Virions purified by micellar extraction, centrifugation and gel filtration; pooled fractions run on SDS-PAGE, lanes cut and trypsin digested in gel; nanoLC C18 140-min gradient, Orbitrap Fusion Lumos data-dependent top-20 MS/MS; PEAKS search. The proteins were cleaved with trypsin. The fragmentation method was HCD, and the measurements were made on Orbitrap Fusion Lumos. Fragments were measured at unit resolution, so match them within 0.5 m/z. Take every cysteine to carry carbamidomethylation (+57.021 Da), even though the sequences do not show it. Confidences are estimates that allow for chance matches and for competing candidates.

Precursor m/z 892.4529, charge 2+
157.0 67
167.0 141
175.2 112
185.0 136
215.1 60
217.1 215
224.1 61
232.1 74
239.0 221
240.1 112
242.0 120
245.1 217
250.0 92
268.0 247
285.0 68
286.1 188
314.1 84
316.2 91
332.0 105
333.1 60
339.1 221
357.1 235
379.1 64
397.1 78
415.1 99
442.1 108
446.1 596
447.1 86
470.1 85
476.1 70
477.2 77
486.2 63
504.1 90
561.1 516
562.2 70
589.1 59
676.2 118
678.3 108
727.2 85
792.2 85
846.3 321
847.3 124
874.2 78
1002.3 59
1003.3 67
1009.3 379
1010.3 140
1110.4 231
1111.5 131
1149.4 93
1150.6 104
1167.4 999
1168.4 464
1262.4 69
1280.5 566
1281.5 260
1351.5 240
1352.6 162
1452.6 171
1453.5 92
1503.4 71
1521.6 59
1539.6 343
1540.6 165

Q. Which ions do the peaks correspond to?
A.
175.2: y1 +R
232.1: y2 +G
333.1: y3 +T
446.1: y4 +L
561.1: y5 +D
676.2: y6 +D
846.3: y8 +GL
1009.3: y9 +Y
1110.4: y10 +T
1167.4: y11 +G
1280.5: y12 +L
1351.5: y13 +A
1452.6: y14 +T
727.2: y14(2+)
1539.6: y15 +S
245.1: b2 +FP
332.0: b3 +S
504.1: b5 +TA
157.0: y1-H2O
215.1: y2-NH3
1149.4: y11-H2O
1262.4: y12-H2O
1521.6: y15-H2O
314.1: b3-H2O
415.1: b4-H2O
486.2: b5-H2O
217.1: a2
476.1: a5
589.1: a6
447.1: y4 isotope
562.2: y5 isotope
847.3: y8 isotope
1010.3: y9 isotope
1111.5: y10 isotope
1168.4: y11 isotope
1281.5: y12 isotope
1352.6: y13 isotope
1453.5: y14 isotope
1540.6: y15 isotope

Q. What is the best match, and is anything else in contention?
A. FPSTALGTYGLDDLTGR
Confidence: 0.99
Next best: none found

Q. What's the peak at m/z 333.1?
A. The ion observed at m/z 333.1 is y3. It represents the last 3 residues (TGR), charge 1+.